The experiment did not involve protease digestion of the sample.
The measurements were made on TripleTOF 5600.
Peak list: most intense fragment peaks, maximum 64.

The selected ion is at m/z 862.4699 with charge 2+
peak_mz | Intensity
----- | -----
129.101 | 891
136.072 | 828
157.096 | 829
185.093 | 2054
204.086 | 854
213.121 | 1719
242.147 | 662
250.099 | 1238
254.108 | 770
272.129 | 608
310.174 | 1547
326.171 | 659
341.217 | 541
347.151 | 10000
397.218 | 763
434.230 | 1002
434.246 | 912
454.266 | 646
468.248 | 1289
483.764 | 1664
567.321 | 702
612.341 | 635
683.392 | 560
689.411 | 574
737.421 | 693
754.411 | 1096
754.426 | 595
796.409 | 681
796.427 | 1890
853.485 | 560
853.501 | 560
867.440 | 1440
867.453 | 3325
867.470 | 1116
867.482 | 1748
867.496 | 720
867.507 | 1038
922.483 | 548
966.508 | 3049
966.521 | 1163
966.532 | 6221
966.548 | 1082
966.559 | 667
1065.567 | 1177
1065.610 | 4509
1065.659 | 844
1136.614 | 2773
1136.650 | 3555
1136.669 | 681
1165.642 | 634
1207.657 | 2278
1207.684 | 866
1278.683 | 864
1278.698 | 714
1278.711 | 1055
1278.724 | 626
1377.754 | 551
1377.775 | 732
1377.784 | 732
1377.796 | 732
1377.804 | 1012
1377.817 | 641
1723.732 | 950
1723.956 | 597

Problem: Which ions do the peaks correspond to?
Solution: y3 +SSG = 250.099, y4 +P = 347.151, b2 +[+42.0106]-AA = 185.093, b3 +S = 272.129, b8 = 796.427, b9 +A = 867.453, b9++ = 434.230, b10 +V = 966.521, b10++ = 483.764, b11 +V = 1065.610, b12 +A = 1136.614, b13 +A = 1207.657, b14 +A = 1278.711, b15 +V = 1377.775, a2 = 157.096, internal AAV = 242.147, internal PVE = 326.171, internal AAVV = 341.217, internal KPVE = 454.266

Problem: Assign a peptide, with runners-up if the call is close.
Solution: [+42.0106]-AASKPVEAAVVAAAVPSSG
Confidence: high
Other candidates: nothing close